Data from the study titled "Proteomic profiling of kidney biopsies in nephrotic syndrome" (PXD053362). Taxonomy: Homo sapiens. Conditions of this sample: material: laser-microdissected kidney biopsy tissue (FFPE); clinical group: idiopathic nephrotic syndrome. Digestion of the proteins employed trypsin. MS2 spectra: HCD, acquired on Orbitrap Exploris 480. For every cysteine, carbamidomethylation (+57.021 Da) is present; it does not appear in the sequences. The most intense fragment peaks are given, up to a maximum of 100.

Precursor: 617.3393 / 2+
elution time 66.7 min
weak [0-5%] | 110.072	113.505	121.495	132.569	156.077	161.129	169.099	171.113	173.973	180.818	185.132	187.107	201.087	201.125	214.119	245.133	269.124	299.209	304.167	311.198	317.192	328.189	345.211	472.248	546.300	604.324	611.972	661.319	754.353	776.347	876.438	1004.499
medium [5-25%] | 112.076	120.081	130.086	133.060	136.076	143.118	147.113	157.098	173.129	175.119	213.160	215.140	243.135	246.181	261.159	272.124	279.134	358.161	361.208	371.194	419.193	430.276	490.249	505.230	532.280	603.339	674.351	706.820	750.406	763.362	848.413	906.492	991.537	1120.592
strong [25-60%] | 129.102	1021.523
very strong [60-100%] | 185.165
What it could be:
1. LVDK(+27.99)FLEDVK [90%]
PTMs: formylation on K4
Explained intensity: 67%
Backbone bonds with an ion: 9 of 9
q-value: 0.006
Taxon: Homo sapiens
Observed mass: 1232.664 Da
Stretches of unproven order: none
Explained peaks: 147.113 = y1, 246.181 = y2, 361.208 = y3, 490.249 = y4, 603.339 = y5, 750.406 = y6, 906.492 = y7, 1021.523 = y8, 1120.592 = y9, 213.160 = b2, 328.189 = b3, 129.102 = y1-H2O, 130.086 = y1-NH3, 472.248 = y4-H2O, 1004.499 = y8-NH3, 185.165 = a2, 215.140 = internal LE-CO, 243.135 = internal LE, 261.159 = internal FL, 272.124 = internal DK(+27.99), 304.167 = internal K(+27.99)F, 358.161 = internal LED, 371.194 = internal VDK(+27.99), 419.193 = internal DK(+27.99)F, 505.230 = internal FLED, 532.280 = internal DK(+27.99)FL, 120.081 = imm. F